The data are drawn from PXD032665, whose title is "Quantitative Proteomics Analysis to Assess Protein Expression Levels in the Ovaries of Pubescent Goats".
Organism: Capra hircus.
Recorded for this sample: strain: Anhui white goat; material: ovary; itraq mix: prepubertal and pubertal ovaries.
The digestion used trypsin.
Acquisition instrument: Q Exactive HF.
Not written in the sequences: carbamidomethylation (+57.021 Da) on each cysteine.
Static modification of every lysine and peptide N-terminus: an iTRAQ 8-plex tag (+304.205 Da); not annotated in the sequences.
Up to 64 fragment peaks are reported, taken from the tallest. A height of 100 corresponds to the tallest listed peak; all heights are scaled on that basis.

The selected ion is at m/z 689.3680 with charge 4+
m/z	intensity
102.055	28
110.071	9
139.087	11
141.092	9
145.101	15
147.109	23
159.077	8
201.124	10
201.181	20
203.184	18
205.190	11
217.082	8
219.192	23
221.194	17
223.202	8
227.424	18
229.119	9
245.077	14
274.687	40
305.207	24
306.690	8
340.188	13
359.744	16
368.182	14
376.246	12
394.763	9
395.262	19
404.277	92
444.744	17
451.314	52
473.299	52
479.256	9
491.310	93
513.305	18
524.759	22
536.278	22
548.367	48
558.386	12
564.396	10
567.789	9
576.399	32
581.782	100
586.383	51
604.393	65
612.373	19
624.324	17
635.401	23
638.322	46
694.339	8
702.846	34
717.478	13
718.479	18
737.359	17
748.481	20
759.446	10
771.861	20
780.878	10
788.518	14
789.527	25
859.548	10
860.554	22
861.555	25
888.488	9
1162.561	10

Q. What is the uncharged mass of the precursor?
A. A neutral mass of 2753.443 Da follows from (m/z − 1.00728) × 4.

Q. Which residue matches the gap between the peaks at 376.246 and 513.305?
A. Peak-to-peak difference 137.059; matches histidine (H), residue mass 137.059.

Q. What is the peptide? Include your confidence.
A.
1) AHVFECNLESSVESIISPK - 99%

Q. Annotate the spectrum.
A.
102.055 → imm. E
110.071 → imm. H
274.687 → y2^2
306.690 → b3^2
376.246 → b1
444.744 → b5^2
451.314 → y1
513.305 → b2
524.759 → b6^2
548.367 → y2
581.782 → b7^2
612.373 → b3
635.401 → y3
638.322 → b8^2
694.339 → b9-NH3^2
702.846 → b9^2
737.359 → b10-H2O^2
748.481 → y4
759.446 → b4
780.878 → b11-H2O^2
861.555 → y5
888.488 → b5
1162.561 → b7